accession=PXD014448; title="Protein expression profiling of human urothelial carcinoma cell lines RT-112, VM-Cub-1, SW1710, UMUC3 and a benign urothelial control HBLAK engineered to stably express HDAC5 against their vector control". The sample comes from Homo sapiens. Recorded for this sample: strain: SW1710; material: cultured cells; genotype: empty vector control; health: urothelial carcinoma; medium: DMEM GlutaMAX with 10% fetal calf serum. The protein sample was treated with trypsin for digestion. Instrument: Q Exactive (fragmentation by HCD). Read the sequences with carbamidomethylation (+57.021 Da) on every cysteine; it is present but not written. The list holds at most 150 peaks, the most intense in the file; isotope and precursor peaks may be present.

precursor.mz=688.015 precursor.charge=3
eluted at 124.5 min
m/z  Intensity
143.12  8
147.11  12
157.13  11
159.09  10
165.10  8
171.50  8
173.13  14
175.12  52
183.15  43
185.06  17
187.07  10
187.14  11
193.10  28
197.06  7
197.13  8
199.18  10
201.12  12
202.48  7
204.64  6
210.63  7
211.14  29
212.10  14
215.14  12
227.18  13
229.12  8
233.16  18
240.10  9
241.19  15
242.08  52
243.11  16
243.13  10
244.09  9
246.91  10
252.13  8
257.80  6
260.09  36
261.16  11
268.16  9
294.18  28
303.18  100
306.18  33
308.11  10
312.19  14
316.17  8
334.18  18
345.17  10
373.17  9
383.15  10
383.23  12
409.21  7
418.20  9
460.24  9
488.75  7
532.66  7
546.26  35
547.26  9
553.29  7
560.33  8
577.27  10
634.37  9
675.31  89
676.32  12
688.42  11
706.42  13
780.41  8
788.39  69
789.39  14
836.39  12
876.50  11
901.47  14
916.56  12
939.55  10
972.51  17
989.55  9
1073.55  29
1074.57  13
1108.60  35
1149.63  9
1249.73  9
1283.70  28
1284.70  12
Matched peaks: y_1 175.12, y_2 303.18, y_3 418.20, y_4 546.26, y_5 675.31, y_6 788.39, y_7 901.47, y_8 972.51, y_9 1073.55, y_11 1283.70, b_3 260.09, b_4 373.17, b_2-H2O 185.06, b_3-H2O 242.08, a_4 345.17, internal PL-CO 183.15, internal LT-CO 187.14, internal VP 197.13, internal LL-CO 199.18, internal PL 211.14, internal LT 215.14, internal LL 227.18, internal LF-CO 233.16, internal LE 243.13, internal QD 244.09, internal LF 261.16, internal PLT-H2O 294.18, internal FC 308.11, internal PLT 312.19, internal PLTA 383.23, y_4+i 547.26, y_6+i 789.39, y_11+i 1284.70
Assignment: DSGLFCVPLTALLEQDQR
Certainty: 99%
Theoretical neutral mass: 2061.0201 Da
Bond coverage: 12 of 17
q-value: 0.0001
Source protein: Rho GTPase-activating protein 18 (ARHGAP18, Q8N392)
Neutral mass: 2061.023 Da